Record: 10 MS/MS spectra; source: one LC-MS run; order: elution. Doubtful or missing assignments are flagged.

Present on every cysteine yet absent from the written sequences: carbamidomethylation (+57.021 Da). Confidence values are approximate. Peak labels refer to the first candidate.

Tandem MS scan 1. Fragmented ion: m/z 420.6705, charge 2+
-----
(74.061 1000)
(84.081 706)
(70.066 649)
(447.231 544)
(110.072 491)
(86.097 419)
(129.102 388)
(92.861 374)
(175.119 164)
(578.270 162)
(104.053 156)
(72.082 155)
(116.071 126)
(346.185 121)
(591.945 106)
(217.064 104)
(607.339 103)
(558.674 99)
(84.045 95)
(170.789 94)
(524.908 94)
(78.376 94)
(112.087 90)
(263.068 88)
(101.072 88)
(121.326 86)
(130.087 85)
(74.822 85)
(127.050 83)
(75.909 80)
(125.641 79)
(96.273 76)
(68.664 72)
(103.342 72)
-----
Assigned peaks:
175.119,y1 +R
346.185,y3 +GN
447.231,y4 +T
578.270,y5 +M
263.068,b2 +M[Oxidation]D
74.061,immonium T
104.053,immonium M
112.087,immonium R-17
Suggested sequence: M[Oxidation]DMTGNR, 0.75

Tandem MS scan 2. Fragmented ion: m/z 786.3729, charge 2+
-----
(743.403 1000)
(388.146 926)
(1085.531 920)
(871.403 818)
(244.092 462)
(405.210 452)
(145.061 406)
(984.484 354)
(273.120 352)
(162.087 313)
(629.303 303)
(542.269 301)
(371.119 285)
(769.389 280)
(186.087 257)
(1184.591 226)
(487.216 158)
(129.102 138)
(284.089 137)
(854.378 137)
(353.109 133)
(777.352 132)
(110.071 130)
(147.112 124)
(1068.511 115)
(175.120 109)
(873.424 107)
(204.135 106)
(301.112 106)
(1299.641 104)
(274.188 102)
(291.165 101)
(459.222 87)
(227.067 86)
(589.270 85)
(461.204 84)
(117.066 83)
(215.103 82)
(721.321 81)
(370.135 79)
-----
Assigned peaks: no ion series assigned
Suggested sequence: unassigned

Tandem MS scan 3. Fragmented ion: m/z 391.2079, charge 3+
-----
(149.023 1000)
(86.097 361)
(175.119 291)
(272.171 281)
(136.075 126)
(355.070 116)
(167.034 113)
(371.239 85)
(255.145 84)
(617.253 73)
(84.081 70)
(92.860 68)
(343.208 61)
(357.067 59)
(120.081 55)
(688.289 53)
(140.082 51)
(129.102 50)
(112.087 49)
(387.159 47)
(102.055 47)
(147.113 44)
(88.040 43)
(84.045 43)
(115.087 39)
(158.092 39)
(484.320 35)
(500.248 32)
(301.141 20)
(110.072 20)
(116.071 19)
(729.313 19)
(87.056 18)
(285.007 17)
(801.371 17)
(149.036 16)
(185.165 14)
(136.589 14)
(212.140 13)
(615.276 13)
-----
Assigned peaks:
175.119,y1 +R
272.171,y2 +P
136.589,y2^2
371.239,y3 +V
484.320,y4 +L
617.253,b5
688.289,b6 +A
801.371,b7 +L
158.092,y1-17
255.145,y2-17
84.045,immonium E-18
86.097,immonium L/I
88.040,immonium D
102.055,immonium E
112.087,immonium R-17
Suggested sequence: SEREDALVPR, 0.85
Error: +2.2 ppm
Cleavages seen: 5 of 9
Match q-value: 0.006
Stretches of unproven order: S1-D5

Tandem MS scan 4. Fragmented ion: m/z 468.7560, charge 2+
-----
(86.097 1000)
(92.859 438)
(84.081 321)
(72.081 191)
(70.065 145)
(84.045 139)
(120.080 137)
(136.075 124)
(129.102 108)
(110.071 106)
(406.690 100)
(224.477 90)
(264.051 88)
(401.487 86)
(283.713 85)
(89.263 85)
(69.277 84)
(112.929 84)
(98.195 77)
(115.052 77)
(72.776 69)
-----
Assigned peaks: no ion series assigned
Suggested sequence: no peptide assigned

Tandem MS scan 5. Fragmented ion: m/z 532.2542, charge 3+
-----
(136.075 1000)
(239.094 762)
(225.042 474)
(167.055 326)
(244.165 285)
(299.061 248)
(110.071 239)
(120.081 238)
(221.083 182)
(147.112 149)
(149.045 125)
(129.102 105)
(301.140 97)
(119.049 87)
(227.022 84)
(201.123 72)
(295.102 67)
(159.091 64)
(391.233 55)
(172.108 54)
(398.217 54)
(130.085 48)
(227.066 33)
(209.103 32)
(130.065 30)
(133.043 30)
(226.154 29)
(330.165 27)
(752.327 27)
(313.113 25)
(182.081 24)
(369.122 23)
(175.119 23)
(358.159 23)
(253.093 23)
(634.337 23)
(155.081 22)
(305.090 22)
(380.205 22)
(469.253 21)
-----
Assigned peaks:
147.112,y1 +K
244.165,y2 +P
391.233,y3 +F
398.217,b3 +FLH
469.253,b4 +A
129.102,y1-18
130.085,y1-17
226.154,y2-18
380.205,b3-18
155.081,internal-GP
209.103,internal-HA
305.090,internal-GSC
110.071,immonium H
120.081,immonium F
133.043,immonium C(cam)
136.075,immonium Y
Suggested sequence: FLHAGPGYGGSCFPK, 0.90
Error: +0.6 ppm
Cleavages seen: 5 of 14
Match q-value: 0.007
Stretches of unproven order: F1-H3, G5-C12

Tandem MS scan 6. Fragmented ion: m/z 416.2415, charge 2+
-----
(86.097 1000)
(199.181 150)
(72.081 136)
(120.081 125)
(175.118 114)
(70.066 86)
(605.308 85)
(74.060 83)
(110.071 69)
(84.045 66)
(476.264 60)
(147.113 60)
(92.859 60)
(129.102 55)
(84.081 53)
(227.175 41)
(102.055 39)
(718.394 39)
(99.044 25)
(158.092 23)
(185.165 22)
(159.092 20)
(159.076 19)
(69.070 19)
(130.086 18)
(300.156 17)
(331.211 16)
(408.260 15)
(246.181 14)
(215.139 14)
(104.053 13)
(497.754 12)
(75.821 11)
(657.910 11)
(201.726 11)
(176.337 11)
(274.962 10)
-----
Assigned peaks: no ion series assigned
Suggested sequence: unidentified

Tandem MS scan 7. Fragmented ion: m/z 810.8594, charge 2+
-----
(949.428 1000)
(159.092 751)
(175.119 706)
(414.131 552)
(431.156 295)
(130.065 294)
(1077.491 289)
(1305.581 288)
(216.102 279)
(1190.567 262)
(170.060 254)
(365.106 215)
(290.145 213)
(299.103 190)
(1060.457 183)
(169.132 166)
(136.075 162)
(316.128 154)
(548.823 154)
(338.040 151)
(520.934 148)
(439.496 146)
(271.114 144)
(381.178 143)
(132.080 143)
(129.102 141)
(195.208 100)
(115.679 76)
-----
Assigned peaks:
175.119,y1 +R
290.145,y2 +D
949.428,y8
1077.491,y9 +Q
1190.567,y10 +L
1305.581,y11 +D
316.128,b2 +WE
431.156,b3 +D
1060.457,y9-17
159.092,immonium W
Suggested sequence: WEDLQSSENIEDR, 0.98
Error: -1.3 ppm
Cleavages seen: 6 of 12
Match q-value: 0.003
Stretches of unproven order: W1-E2, S6-E11

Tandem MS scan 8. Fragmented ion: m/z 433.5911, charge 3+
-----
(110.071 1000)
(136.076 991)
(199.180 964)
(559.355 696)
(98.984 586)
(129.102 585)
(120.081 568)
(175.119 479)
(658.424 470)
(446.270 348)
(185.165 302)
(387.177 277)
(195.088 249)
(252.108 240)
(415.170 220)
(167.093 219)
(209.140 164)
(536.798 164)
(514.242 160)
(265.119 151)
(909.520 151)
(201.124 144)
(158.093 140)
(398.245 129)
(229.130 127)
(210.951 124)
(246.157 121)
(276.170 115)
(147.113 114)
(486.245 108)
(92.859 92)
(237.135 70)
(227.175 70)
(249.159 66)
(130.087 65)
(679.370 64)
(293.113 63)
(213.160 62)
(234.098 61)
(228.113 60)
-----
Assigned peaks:
175.119,y1 +R
246.157,y2 +A
446.270,y4 +SL
559.355,y5 +I
658.424,y6 +V
398.245,y7^2 +H
909.520,y9 +GG
536.798,y10^2 +Y
227.175,b2 +II
158.093,y1-17
229.130,y2-17
199.180,a2
167.093,internal-GH-28
185.165,internal-VI-28
195.088,internal-GH
201.124,internal-IS
209.140,internal-HV-28
213.160,internal-VI
237.135,internal-HV
252.108,internal-GGH
415.170,internal-YGGH
110.071,immonium H
136.076,immonium Y
Suggested sequence: IIYGGHVISLAR, 0.99
Error: +0.6 ppm
Cleavages seen: 8 of 11
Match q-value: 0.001
Stretches of unproven order: S9-L10

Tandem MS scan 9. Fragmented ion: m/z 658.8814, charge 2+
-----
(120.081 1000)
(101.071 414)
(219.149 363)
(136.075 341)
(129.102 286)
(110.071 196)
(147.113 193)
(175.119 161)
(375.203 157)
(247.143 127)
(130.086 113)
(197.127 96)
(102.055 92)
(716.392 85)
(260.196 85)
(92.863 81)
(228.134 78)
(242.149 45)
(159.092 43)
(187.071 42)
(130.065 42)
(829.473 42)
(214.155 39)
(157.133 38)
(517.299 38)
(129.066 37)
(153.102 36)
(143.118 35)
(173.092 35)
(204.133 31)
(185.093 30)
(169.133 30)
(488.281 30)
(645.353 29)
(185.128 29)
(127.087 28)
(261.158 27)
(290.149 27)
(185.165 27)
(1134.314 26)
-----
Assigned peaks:
147.113,y1 +K
260.196,y2 +I
517.299,y5 +AGE
645.353,y6 +Q
716.392,y7 +A
829.473,y8 +I
247.143,b2 +FV
375.203,b3 +Q
488.281,b4 +L
129.102,y1-18
130.086,y1-17
219.149,a2
129.066,internal-AG
157.133,internal-IA-28
185.128,internal-IA
187.071,internal-GE
214.155,internal-QL-28
228.134,internal-VQ
242.149,internal-QL
101.071,immonium Q
102.055,immonium E
120.081,immonium F
Suggested sequence: FVQLIAQAGEIK, 0.99
Error: -1.3 ppm
Cleavages seen: 8 of 11
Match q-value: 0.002
Stretches of unproven order: F1-V2, A8-E10

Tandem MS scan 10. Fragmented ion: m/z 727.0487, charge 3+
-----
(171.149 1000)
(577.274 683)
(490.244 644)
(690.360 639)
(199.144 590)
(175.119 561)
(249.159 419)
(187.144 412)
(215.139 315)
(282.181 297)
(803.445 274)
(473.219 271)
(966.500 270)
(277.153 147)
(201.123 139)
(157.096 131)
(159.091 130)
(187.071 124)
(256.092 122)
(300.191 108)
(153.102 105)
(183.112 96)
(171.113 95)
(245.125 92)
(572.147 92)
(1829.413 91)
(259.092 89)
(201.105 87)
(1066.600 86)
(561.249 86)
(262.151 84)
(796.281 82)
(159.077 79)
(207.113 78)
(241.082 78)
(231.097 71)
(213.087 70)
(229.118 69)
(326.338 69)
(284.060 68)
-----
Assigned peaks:
175.119,y1 +R
262.151,y2 +S
490.244,y4 +PM
577.274,y5 +S
690.360,y6 +L
803.445,y7 +L
966.500,y8 +Y
199.144,b2 +VV
300.191,b3 +T
245.125,y2-17
473.219,y4-17
282.181,b3-18
171.149,a2
157.096,internal-VG
159.077,internal-SA
171.113,internal-AV
183.112,internal-VT-18
187.071,internal-GE
187.144,internal-TI-28
201.123,internal-VT
215.139,internal-TI
229.118,internal-EV
231.097,internal-EE-28
241.082,internal-EE-18
249.159,internal-YL-28
259.092,internal-EE
277.153,internal-YL
Suggested sequence: VVTIEEVGESAVYLLSPMSR, 0.90
Error: +0.0 ppm
Cleavages seen: 9 of 19
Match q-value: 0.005
Stretches of unproven order: I4-V12, P17-M18

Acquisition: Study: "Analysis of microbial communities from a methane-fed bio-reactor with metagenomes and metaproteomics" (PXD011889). Digestion of the proteins employed trypsin. Instrument used: Q Exactive Plus. Fragmentation used: HCD.